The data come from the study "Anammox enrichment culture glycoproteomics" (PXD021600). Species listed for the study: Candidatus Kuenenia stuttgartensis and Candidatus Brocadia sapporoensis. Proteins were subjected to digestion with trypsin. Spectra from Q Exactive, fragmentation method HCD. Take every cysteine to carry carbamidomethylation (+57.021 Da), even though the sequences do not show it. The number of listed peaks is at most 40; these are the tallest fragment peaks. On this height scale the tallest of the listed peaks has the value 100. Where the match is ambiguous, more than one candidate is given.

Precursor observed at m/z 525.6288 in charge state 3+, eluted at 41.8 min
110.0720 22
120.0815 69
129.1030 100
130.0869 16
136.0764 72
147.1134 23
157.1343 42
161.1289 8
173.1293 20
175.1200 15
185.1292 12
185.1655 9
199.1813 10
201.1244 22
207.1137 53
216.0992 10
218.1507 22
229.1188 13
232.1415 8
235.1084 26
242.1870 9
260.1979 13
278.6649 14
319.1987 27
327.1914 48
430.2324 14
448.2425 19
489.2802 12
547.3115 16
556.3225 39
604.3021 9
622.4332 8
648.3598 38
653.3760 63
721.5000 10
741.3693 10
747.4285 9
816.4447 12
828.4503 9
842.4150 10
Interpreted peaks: none
Shortlist: none found